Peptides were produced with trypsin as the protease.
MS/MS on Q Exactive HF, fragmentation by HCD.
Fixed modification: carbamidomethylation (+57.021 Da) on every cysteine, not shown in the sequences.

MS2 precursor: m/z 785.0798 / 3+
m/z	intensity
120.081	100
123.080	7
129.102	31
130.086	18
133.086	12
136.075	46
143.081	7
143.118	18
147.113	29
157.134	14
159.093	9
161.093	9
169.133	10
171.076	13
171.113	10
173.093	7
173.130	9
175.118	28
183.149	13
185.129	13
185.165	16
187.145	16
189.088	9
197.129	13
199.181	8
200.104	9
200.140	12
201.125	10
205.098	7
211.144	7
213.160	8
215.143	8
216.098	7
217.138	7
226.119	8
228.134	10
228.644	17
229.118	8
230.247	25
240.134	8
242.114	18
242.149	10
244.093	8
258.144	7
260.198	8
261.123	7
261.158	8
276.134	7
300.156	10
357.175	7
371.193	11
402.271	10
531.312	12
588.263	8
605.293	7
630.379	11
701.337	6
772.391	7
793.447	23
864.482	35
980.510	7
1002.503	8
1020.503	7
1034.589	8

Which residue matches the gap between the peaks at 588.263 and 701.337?
The gap amounts to 113.074; the matching residue is leucine or isoleucine (L/I) at residue mass 113.084.

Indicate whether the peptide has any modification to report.
No modifications to list.

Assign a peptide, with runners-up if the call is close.
STAAQEIAFTIADGIAYVEAAIK [confident]

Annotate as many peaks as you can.
120.081 imm F | 129.102 y1-H2O | 130.086 y1-NH3 | 136.075 imm Y | 143.081 internal AA | 143.118 internal GI-CO | 147.113 y1 | 157.134 internal IA-CO | 161.093 a2 | 171.076 b2-H2O | 171.113 internal GI | 173.093 internal TA | 185.129 internal IA | 189.088 b2 | 200.104 internal AQ | 201.125 internal VE-CO | 229.118 internal VE | 242.114 b3-H2O | 242.149 internal GIA | 244.093 internal ADG | 260.198 y2 | 300.156 internal IAD | 357.175 internal IADG | 371.193 internal QEI | 402.271 y4 | 531.312 y5 | 588.263 b6 | 630.379 y6 | 701.337 b7 | 772.391 b8 | 793.447 y7 | 864.482 y8 | 1002.503 b10-H2O | 1020.503 b10 | 1034.589 y10

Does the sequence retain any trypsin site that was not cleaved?
There are none.

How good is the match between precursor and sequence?
Expected m/z 785.0810; deviation -1.6 ppm.

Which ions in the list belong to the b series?
b2, b6, b7, b8 and b10.

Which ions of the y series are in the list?
y1, y2, y4, y5, y6, y7, y8 and y10.